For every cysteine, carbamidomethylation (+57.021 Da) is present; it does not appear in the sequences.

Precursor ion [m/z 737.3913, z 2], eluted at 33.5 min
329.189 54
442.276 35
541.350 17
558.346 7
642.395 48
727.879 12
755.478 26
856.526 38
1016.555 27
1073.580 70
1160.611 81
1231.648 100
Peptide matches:
1. LEASGCTLTVLPGR [99%]
Mods: only the fixed ones
Molecular formula: C62H108N18O21S
Share of listed intensity explained: 96%
Backbone bonds with an ion: 10 of 13
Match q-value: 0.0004
Measured neutral mass: 1472.768 Da
Residues the ladder does not order: L1-E2, P12-R14
Peak annotations:
- 329.189: y3
- 442.276: y4
- 541.350: y5
- 642.395: y6
- 755.478: y7
- 856.526: y8
- 1016.555: y9
- 1073.580: y10
- 1160.611: y11
- 1231.648: y12

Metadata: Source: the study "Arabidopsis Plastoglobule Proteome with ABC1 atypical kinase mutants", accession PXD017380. Species of origin: Arabidopsis thaliana. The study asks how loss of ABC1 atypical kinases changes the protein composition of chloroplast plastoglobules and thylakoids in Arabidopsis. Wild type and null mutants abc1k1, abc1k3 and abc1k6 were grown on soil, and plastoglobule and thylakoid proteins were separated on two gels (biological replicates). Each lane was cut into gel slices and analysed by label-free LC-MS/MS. The proteins were cleaved with trypsin. Spectrometer: Q Exactive.